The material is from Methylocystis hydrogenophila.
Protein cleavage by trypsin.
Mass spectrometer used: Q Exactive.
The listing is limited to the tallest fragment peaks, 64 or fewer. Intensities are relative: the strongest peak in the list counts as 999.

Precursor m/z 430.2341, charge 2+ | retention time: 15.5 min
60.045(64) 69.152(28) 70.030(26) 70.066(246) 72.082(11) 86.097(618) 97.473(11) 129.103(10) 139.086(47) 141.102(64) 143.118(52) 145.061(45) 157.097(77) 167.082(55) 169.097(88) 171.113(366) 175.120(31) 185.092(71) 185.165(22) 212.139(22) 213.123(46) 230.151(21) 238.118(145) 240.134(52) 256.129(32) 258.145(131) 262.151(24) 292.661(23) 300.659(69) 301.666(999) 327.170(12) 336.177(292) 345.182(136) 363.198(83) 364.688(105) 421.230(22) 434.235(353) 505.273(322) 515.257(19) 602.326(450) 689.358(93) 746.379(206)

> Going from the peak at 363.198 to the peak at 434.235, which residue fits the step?
The interval measures 71.037 and matches alanine (A), residue mass 71.037.

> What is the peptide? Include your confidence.
#1 LGSPAATSR | 99%

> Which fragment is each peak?
175.12  y1 +R
262.15  y2 +S
363.20  y3 +T
434.24  y4 +A
505.27  y5 +A
602.33  y6 +P
301.67  y6^2
689.36  y7 +S
345.18  y7^2
746.38  y8 +G
171.11  b2 +LG
258.15  b3 +S
292.66  y6-18^2
336.18  y7-18^2
364.69  y8-18^2
240.13  b3-18
143.12  a2
230.15  a3
421.23  prec-18^2
141.10  internal-PA-28
145.06  internal-GS
157.10  internal-SP-28
167.08  internal-SP-18
169.10  internal-PA
185.09  internal-SP
238.12  internal-SPA-18
256.13  internal-SPA
60.05  imm. S
70.07  imm. P
86.10  imm. L/I

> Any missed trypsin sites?
No missed sites.

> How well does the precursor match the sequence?
From the calculated m/z, 430.2352, an error of -2.7 ppm follows.

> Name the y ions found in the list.
y1, y2, y3, y4, y5, y6, y7 and y8.

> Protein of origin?
Serine hydroxymethyltransferase (glyA, A0A3G8M4P7, Methylocystis rosea), residues 366 to 374.